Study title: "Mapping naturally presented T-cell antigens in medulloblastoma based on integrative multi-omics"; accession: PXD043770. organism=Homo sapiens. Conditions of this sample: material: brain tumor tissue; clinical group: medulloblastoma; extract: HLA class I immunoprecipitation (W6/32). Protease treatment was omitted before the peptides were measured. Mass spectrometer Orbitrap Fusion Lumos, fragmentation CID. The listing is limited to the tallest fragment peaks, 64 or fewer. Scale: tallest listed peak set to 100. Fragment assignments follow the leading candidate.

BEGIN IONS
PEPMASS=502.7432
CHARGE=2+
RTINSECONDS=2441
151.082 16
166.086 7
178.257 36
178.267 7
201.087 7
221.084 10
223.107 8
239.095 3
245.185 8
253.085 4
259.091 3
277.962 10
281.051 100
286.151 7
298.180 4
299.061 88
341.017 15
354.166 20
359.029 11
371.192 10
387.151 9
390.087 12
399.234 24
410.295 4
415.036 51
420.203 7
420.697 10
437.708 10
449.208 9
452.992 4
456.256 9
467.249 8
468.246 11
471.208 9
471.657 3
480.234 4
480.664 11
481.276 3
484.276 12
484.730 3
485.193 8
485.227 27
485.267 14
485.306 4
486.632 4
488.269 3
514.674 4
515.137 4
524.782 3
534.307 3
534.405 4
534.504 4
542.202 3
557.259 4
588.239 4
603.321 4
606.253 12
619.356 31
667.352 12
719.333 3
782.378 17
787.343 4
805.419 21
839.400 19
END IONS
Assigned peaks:
| m/z | ion |
|---|---|
| 166.09 | y1 +F |
| 223.11 | y2 +G |
| 606.25 | y6 |
| 719.33 | y7 +I |
| 286.15 | b2 +RE |
| 399.23 | b3 +I |
| 456.26 | b4 +G |
| 667.35 | b6 +PN |
| 782.38 | b7 +D |
| 839.40 | b8 +G |
| 420.20 | b8^2+ |
| 588.24 | y6-H2O |
Match: REIGPNDGF
Posterior probability: 0.99
Calculated mass: 1003.4723 Da
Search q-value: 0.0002
Protein's organism: Homo sapiens
Stretches of unproven order: R1-E2, P5-N6